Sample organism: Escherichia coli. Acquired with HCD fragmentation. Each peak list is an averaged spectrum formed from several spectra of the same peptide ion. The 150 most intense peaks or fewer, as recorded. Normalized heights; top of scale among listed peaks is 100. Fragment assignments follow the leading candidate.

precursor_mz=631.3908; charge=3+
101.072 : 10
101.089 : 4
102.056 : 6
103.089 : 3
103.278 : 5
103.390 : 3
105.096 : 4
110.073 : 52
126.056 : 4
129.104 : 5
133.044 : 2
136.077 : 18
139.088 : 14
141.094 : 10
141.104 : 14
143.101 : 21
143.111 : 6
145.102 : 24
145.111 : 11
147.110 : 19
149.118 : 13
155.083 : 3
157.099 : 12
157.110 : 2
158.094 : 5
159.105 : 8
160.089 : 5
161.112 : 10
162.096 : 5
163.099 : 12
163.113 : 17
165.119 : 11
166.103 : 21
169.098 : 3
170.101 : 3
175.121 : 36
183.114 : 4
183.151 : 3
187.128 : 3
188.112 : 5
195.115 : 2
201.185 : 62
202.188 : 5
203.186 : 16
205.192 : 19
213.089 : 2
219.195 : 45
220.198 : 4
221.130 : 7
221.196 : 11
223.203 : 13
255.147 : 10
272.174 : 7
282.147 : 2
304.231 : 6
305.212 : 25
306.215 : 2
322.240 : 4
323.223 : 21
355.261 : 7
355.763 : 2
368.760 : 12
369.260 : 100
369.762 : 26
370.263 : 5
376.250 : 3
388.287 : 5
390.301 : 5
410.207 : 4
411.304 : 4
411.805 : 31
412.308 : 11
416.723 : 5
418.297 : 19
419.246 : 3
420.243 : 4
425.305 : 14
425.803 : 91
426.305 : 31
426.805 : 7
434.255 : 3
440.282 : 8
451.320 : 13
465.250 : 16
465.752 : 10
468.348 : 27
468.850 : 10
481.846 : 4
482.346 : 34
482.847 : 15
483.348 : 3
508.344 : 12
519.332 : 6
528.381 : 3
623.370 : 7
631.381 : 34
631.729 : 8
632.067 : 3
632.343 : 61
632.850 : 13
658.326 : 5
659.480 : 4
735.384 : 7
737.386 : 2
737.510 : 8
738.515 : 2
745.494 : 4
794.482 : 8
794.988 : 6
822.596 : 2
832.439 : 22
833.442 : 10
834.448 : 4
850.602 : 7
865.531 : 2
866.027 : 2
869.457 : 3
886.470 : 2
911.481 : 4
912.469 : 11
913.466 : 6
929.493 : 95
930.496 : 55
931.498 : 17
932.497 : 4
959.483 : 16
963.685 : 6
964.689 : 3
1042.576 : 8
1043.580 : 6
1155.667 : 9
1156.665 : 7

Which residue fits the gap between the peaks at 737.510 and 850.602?
A gap of 113.092 fits leucine or isoleucine (L/I), residue mass 113.084.

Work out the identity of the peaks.
* 175.121 = y1 +R
* 272.174 = y2 +P
* 419.246 = y3 +F
* 735.384 = y6 +SQT
* 832.439 = y7 +P
* 416.723 = y7++
* 929.493 = y8 +P
* 465.250 = y8++
* 1042.576 = y9 +I
* 1155.667 = y10 +L
* 737.510 = b1 +[+304.2054]-K[+304.2054]
* 369.260 = b1++
* 850.602 = b2 +L
* 425.803 = b2++
* 963.685 = b3 +I
* 482.346 = b3++
* 157.110 = y1-H2O
* 158.094 = y1-NH3
* 255.147 = y2-NH3
* 911.481 = y8-H2O
* 912.469 = y8-NH3
* 282.147 = int. PPS
* 410.207 = int. PPSQ
* 658.326 = int. PPSQTF
* 101.072 = imm. Q
* 305.212 = whole tag
* 306.215 = whole tag M+1
* 369.762 = b1++ M+1
* 370.263 = b1++ M+2
* 426.305 = b2++ M+1
* 426.805 = b2++ M+2
* 465.752 = y8++ M+1
* 482.847 = b3++ M+1
* 483.348 = b3++ M+2
* 738.515 = b1 M+1
* 833.442 = y7 M+1
* 834.448 = y7 M+2
* 913.466 = y8-NH3 M+1
* 930.496 = y8 M+1
* 931.498 = y8 M+2
* 932.497 = y8 M+3
* 964.689 = b3 M+1
* 1043.580 = y9 M+1
* 1156.665 = y10 M+1

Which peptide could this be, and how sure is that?
[+304.2054]-K[+304.2054]LIPPSQTFPR
Confidence in the match: confident

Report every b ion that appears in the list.
b1, b2 and b3.

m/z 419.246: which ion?
It is y3 at m/z 419.246: the last 3 residues (FPR), charge 1+.

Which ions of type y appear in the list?
y1, y2, y3, y6, y7, y8, y9 and y10.

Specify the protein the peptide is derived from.
Transaldolase A (talA, P0A867), residues 261 to 271.